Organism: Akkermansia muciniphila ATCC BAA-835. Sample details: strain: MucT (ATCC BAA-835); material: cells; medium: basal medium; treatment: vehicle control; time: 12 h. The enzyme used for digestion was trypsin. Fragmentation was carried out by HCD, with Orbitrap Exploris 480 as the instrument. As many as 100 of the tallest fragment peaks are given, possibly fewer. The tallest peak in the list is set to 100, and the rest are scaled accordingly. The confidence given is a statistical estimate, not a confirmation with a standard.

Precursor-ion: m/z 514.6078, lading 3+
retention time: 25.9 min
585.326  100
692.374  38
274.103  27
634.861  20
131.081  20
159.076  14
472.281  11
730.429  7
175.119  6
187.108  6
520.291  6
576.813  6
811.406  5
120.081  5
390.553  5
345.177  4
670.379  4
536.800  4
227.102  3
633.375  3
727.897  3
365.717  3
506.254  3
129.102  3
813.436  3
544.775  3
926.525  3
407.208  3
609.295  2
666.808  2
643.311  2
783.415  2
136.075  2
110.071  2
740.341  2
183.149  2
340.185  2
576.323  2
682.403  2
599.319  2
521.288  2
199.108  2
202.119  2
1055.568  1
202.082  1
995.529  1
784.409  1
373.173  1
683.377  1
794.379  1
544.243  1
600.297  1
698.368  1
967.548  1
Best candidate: SADVPELMARPSLR
Certainty: 99%
Modified residues: none
Error: -1.0 ppm
Explained intensity: 73%
Bonds covered: 6 of 13
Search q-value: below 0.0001
Protein match: FtsX-like permease family protein (Amuc_0334, B2UMW7)
Precursor neutral mass: 1540.802 Da
Fragment ions:
585.326  y10++
692.374  y12++
274.103  b3
634.861  y11++
131.081  a2
159.076  b2
175.119  y1
576.813  y10-NH3++
345.177  a4
536.800  y9++
227.102  PE internal
727.897  y13++
813.436  y7-NH3
926.525  y8-NH3
340.185  PEL internal
576.323  y10-H2O++
682.403  y6-NH3
199.108  PE-CO internal
1055.568  y9-NH3
373.173  b4
698.368  PELMAR internal